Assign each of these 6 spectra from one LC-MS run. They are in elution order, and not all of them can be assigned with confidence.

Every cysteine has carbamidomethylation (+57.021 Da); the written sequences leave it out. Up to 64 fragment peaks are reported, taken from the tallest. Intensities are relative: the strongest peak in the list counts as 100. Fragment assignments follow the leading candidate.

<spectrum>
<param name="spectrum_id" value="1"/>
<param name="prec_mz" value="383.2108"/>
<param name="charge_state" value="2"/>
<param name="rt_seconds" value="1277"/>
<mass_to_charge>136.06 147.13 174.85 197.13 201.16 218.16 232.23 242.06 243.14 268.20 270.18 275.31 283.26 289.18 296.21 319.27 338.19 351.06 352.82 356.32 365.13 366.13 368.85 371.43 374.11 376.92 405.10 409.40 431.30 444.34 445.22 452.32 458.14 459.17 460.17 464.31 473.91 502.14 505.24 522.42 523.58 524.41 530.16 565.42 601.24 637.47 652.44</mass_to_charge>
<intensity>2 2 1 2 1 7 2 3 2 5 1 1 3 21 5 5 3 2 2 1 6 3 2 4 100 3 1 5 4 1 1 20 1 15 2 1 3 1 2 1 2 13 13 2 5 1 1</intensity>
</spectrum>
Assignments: 218.16 [y2] | 289.18 [y3] | 452.32 [y4] | 565.42 [y5] | 283.26 [y5(2+)] | 296.21 [b3-H2O] | 459.17 [b4-H2O] | 530.16 [b5-H2O] | 601.24 [b6-H2O] | 374.11 [p-H2O(2+)] | 460.17 [b4-H2O isotope]
Interpretation: EAIYAAK (confidence 0.85)
Elemental formula: C35H56N8O11
Share of listed intensity explained: 68%
Protein: Pyridoxine kinase (pdxK, P39610)
Precursor neutral mass: 764.407 Da

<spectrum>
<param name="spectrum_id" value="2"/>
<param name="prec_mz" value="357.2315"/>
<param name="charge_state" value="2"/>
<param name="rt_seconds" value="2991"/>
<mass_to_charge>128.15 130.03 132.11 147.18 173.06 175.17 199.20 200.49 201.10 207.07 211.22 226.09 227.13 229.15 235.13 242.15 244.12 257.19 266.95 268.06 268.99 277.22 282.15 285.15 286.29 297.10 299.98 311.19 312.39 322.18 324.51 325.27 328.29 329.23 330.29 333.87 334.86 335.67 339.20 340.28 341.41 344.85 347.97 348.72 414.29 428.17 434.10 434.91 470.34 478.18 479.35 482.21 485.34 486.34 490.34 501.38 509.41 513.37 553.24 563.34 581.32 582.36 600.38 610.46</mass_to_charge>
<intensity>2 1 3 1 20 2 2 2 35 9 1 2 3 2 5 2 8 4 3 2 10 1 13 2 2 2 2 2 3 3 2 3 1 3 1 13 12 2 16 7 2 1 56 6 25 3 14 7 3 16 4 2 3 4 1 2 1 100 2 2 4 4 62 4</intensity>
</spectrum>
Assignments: 244.12 [y2] | 414.29 [y4] | 513.37 [y5] | 257.19 [y5(2+)] | 600.38 [y6] | 201.10 [b2] | 470.34 [b5] | 227.13 [y2-NH3] | 582.36 [y6-H2O] | 282.15 [b3-H2O] | 173.06 [a2] | 329.23 [a4] | 339.20 [b4-H2O or y3-H2O] | 347.97 [p-H2O(2+)]
Interpretation: ISVGLPK (confidence 0.70)
Precursor neutral mass: 712.448 Da

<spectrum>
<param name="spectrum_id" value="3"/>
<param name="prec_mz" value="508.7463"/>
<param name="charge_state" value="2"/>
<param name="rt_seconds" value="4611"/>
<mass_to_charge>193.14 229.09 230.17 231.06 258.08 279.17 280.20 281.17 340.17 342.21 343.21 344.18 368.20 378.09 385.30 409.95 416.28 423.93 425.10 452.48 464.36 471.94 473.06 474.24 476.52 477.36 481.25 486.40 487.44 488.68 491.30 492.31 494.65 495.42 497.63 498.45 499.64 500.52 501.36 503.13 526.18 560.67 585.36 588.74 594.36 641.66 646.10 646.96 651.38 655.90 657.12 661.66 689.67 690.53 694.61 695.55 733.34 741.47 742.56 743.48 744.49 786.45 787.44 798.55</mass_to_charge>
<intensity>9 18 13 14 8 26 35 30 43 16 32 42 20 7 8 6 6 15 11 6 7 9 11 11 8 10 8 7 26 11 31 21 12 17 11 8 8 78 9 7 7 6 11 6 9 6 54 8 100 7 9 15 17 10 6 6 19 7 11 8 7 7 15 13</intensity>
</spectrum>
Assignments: nothing assigned
Interpretation: unknown
Precursor neutral mass: 1015.478 Da

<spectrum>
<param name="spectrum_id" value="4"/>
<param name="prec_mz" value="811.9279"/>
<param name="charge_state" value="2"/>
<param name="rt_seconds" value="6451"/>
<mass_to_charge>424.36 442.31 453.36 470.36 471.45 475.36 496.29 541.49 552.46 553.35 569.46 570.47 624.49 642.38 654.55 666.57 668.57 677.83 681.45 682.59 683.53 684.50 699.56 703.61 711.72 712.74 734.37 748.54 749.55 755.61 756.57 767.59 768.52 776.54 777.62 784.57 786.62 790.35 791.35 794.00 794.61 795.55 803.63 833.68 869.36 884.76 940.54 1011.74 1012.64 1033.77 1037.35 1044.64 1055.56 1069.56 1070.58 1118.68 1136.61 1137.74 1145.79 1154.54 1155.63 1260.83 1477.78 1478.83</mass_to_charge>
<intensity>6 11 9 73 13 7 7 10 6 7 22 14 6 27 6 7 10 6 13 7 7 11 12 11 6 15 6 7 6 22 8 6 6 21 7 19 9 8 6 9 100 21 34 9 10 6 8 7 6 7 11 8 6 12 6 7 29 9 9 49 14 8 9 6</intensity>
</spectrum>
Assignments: nothing assigned
Interpretation: no reliable match
Precursor neutral mass: 1621.841 Da

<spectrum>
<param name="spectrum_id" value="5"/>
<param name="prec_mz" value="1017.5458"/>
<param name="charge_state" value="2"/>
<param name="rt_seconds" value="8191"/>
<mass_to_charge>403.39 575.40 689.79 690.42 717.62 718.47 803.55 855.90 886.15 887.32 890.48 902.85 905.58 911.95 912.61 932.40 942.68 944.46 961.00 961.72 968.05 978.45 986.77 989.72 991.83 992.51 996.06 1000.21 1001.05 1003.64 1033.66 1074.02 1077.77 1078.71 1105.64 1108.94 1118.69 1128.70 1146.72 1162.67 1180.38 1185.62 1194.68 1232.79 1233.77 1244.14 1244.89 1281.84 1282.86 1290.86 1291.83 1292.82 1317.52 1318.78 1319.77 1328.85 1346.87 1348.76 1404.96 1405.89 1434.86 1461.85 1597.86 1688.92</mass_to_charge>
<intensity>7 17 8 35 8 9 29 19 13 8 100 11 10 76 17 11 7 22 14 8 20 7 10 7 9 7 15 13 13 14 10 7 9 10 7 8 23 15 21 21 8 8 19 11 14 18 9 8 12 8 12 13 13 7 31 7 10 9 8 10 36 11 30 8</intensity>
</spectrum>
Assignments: nothing assigned
Interpretation: unknown
Precursor neutral mass: 2033.077 Da

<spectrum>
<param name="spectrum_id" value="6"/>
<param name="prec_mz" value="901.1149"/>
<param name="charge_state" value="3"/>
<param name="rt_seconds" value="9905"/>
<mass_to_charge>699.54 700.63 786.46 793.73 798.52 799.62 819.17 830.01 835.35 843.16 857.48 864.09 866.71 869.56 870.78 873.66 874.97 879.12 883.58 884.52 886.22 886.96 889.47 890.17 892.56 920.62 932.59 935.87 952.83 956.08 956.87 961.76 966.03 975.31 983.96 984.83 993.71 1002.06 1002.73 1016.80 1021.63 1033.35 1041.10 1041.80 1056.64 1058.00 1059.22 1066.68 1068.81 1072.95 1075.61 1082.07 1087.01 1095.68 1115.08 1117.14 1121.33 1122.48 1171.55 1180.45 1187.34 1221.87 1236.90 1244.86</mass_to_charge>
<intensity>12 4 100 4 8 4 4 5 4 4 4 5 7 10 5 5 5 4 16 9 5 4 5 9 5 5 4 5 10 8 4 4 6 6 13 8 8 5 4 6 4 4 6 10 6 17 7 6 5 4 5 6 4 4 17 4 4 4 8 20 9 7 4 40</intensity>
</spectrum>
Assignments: 699.54 [y5] | 798.52 [y6] | 869.56 [y7] | 1180.45 [y20(2+)] | 952.83 [b17(2+)] | 700.63 [y5 isotope] | 799.62 [y6 isotope]
Interpretation: DNLMFGLALDEENKNQAVFTIYR (confidence 0.85)
Elemental formula: C120H185N31O38S
Share of listed intensity explained: 13%
Protein: Uncharacterized protein YpmA (ypmA, P54395)
Precursor neutral mass: 2700.323 Da

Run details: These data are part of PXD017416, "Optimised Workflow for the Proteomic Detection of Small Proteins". Sample from Bacillus subtilis subsp. subtilis str. 168. Sample conditions: strain: 168 trp+; material: cells; extract: trypsin digest; method: LTQ Orbitrap Elite, CID. Proteins were digested with trypsin. Fragmentation was done with CID. Low-resolution MS/MS; allow 0.5 m/z on fragment masses.